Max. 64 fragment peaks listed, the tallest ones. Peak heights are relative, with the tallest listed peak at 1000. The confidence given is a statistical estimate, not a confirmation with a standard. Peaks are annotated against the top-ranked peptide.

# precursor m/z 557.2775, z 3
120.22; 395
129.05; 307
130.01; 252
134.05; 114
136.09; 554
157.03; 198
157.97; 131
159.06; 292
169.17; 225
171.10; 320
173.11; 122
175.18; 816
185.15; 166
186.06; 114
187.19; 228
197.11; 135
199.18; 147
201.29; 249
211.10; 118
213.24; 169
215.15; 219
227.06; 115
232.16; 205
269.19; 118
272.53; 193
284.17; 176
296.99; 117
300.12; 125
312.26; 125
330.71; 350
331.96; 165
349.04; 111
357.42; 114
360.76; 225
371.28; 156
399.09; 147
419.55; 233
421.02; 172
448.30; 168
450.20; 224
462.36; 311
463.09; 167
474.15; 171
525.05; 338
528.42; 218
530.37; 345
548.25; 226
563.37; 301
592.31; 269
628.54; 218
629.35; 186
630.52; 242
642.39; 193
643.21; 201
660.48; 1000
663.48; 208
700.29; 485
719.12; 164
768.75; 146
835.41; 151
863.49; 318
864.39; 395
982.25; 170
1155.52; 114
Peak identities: Imm-F (120.22), Imm-Y (136.09), a2 (173.11), y1 (175.18), b2 (201.29), y6++ (330.71), b3 (357.42), y4 (462.36), y5 (563.37), y6-H2O (642.39), y6 (660.48), b6 (700.29), b7 (863.49)
Leading candidate: AEREDVYFPTLSSR - confident, 99%
Elemental formula: C73H112N20O25
Intensity explained: 35%
Cleavages seen: 8 of 13
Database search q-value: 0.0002
Protein: Ferredoxin-dependent glutamate synthase 1 (MSMEG_3225, A0QXA1)
Residues: 184-197
Order not fixed by the main ion series: A1-E2, E4-V6, L11-S13

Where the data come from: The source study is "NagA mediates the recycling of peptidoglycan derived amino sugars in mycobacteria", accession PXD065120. This sample is of Mycolicibacterium smegmatis origin. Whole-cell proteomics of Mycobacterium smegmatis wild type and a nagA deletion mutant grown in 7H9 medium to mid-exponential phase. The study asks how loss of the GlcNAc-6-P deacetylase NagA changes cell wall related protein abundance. Sample details: material: whole cells; medium: Middlebrook 7H9; time: mid-exponential phase (OD600 0.8); genotype: nagA deletion mutant. Proteins were proteolysed with trypsin. Instrument | Orbitrap Fusion. Low-resolution MS/MS; allow 0.5 m/z on fragment masses.